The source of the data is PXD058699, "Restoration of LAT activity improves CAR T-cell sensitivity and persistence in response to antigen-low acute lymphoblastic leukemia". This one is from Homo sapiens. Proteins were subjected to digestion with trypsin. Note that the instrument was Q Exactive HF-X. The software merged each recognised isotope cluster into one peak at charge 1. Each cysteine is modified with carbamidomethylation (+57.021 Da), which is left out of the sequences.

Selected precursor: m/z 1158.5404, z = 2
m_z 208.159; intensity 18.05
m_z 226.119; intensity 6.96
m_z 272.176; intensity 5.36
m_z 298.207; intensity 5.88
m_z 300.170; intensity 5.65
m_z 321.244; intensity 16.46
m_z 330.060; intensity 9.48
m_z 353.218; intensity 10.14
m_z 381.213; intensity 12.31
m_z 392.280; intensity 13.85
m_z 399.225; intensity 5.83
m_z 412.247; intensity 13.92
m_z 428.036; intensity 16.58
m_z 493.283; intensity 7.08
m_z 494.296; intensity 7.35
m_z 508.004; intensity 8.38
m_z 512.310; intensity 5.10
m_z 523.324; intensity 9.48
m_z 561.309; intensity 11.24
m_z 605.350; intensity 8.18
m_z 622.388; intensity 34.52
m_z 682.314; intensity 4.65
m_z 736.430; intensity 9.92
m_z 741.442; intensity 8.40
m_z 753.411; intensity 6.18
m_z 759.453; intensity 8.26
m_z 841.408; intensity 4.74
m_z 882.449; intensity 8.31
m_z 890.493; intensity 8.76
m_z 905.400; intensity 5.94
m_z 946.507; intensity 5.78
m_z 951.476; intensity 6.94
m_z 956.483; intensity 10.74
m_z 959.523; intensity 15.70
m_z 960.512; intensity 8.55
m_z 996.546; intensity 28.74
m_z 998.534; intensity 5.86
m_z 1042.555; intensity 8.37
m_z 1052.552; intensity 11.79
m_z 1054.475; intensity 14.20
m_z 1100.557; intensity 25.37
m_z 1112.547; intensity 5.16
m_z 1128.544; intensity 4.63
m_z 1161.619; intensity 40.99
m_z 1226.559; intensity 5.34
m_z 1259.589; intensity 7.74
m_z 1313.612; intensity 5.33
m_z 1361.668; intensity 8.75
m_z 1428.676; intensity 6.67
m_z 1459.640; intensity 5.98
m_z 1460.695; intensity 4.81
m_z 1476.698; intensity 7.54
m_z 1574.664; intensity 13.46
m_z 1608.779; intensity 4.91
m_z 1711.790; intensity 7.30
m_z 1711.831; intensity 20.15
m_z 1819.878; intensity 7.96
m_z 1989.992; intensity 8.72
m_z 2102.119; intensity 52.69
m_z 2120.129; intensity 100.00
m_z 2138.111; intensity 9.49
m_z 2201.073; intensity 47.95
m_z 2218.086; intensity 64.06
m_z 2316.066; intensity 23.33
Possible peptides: {"EVGLLK[+4.0251]DMS[+79.9663]PLS[+79.9663]ETEMALGK[+4.0251]": 0.99}
Modifications: a SILAC label on K6, phosphorylation on S9, phosphorylation on S12 and a SILAC label on K20; Calculated monoisotopic mass: 2315.0683 Da; Precursor error: -0.9 ppm; Backbone bonds with an ion: 11 of 19; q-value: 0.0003; Species: Homo sapiens; Residues the ladder does not order: E1-L4, K6-D7, P10-S12, T14-E15, G19-K20
Fragment matches:
m_z 208.159; intensity 18.05; assignment y2
m_z 226.119; intensity 6.96; assignment ?
m_z 272.176; intensity 5.36; assignment ?
m_z 298.207; intensity 5.88; assignment ?
m_z 300.170; intensity 5.65; assignment ?
m_z 321.244; intensity 16.46; assignment y3
m_z 330.060; intensity 9.48; assignment ?
m_z 353.218; intensity 10.14; assignment ?
m_z 381.213; intensity 12.31; assignment b4-H2O
m_z 392.280; intensity 13.85; assignment y4
m_z 399.225; intensity 5.83; assignment b4
m_z 412.247; intensity 13.92; assignment ?
m_z 428.036; intensity 16.58; assignment ?
m_z 493.283; intensity 7.08; assignment ?
m_z 494.296; intensity 7.35; assignment b5-H2O
m_z 508.004; intensity 8.38; assignment ?
m_z 512.310; intensity 5.10; assignment b5
m_z 523.324; intensity 9.48; assignment y5
m_z 561.309; intensity 11.24; assignment ?
m_z 605.350; intensity 8.18; assignment ?
m_z 622.388; intensity 34.52; assignment ?
m_z 682.314; intensity 4.65; assignment ?
m_z 736.430; intensity 9.92; assignment ?
m_z 741.442; intensity 8.40; assignment b7-H2O
m_z 753.411; intensity 6.18; assignment y7
m_z 759.453; intensity 8.26; assignment b7
m_z 841.408; intensity 4.74; assignment ?
m_z 882.449; intensity 8.31; assignment y8
m_z 890.493; intensity 8.76; assignment b8
m_z 905.400; intensity 5.94; assignment ?
m_z 946.507; intensity 5.78; assignment ?
m_z 951.476; intensity 6.94; assignment y9-H3PO4
m_z 956.483; intensity 10.74; assignment ?
m_z 959.523; intensity 15.70; assignment b9-H3PO4
m_z 960.512; intensity 8.55; assignment ?
m_z 996.546; intensity 28.74; assignment ?
m_z 998.534; intensity 5.86; assignment ?
m_z 1042.555; intensity 8.37; assignment ?
m_z 1052.552; intensity 11.79; assignment ?
m_z 1054.475; intensity 14.20; assignment ?
m_z 1100.557; intensity 25.37; assignment ?
m_z 1112.547; intensity 5.16; assignment ?
m_z 1128.544; intensity 4.63; assignment ?
m_z 1161.619; intensity 40.99; assignment y11-H3PO4
m_z 1226.559; intensity 5.34; assignment ?
m_z 1259.589; intensity 7.74; assignment y11
m_z 1313.612; intensity 5.33; assignment ?
m_z 1361.668; intensity 8.75; assignment ?
m_z 1428.676; intensity 6.67; assignment ?
m_z 1459.640; intensity 5.98; assignment y13-H3PO4
m_z 1460.695; intensity 4.81; assignment ?
m_z 1476.698; intensity 7.54; assignment ?
m_z 1574.664; intensity 13.46; assignment y14-H3PO4
m_z 1608.779; intensity 4.91; assignment ?
m_z 1711.790; intensity 7.30; assignment ?
m_z 1711.831; intensity 20.15; assignment ?
m_z 1819.878; intensity 7.96; assignment y16-H3PO4
m_z 1989.992; intensity 8.72; assignment y18-H3PO4
m_z 2102.119; intensity 52.69; assignment ?
m_z 2120.129; intensity 100.00; assignment ?
m_z 2138.111; intensity 9.49; assignment ?
m_z 2201.073; intensity 47.95; assignment ?
m_z 2218.086; intensity 64.06; assignment ?
m_z 2316.066; intensity 23.33; assignment p